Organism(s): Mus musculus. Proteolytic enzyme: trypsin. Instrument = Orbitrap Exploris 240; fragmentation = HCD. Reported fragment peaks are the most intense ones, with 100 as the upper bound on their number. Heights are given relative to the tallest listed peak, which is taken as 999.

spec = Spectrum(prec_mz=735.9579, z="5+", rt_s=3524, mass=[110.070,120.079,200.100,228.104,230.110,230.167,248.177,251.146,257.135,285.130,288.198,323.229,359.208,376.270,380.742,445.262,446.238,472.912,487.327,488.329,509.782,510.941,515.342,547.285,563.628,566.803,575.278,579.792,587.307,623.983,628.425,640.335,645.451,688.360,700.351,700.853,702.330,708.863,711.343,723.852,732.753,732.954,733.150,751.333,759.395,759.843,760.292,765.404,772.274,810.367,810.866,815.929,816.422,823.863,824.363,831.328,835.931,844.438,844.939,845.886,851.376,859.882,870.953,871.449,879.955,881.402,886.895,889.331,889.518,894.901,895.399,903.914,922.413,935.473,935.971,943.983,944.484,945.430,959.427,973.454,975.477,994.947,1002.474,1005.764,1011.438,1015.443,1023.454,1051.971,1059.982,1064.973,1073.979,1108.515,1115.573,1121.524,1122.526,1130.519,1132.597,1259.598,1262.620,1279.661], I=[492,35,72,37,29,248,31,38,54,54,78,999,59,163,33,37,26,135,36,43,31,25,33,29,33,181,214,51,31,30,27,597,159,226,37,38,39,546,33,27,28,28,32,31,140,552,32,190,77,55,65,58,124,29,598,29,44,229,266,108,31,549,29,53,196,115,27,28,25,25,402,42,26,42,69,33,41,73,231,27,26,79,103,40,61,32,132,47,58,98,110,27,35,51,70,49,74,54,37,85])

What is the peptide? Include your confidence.
* [TMT6plex]-ESELAGADRMNDEAAQAGTLHFNEEDLRK[TMT6plex]	very high

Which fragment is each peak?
{"110.070": "immonium H", "120.079": "immonium F", "200.100": "int AQ", "230.110": "int AGT", "230.167": "whole tag", "251.146": "int LH", "257.135": "int HF-28", "285.130": "int HF", "323.229": "y3^2", "359.208": "b1", "376.270": "y1", "380.742": "y4^2", "445.262": "y5^2", "446.238": "b2", "472.912": "y9^3", "509.782": "y6^2", "515.342": "y2-17", "547.285": "a3", "566.803": "y7^2", "575.278": "b3", "579.792": "b9^2", "628.425": "y3-17", "640.335": "y8^2", "645.451": "y3", "688.360": "b4", "700.351": "y9-17^2", "700.853": "y9-17^2 M+1", "702.330": "b11^2", "708.863": "y9^2", "751.333": "b12-17^2", "759.395": "b5", "759.843": "b12^2", "765.404": "y10^2", "815.929": "y11^2", "816.422": "b6", "824.363": "b13^2", "835.931": "y12-17^2", "844.438": "y12^2", "844.939": "y12^2 M+1", "851.376": "b14-17^2", "859.882": "b14^2", "870.953": "y13-18^2", "871.449": "y13-17^2", "879.955": "y13^2", "886.895": "b15-17^2", "889.518": "y5", "895.399": "b15^2", "935.473": "y14-17^2", "935.971": "y14-17^2 M+1", "943.983": "y14^2", "944.484": "y14^2 M+1", "959.427": "b16^2", "994.947": "b17^2", "1002.474": "b8", "1023.454": "b18^2", "1064.973": "b19-18^2", "1073.979": "b19^2", "1115.573": "y7-17", "1121.524": "b20-18^2", "1130.519": "b20^2", "1132.597": "y7", "1259.598": "y20^2", "1279.661": "y8"}

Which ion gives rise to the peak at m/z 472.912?
Peak at m/z 472.912, assigned y9^3: the last 9 residues (HFNEEDLRK), charge 3+.

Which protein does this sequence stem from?
Proenkephalin-B (Pdyn, O35852), residues 133 to 161.

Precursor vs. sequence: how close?
Calculation gives m/z 735.9673, hence an error of -12.8 ppm.

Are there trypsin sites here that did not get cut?
Total missed: 2 (after R9 and R28).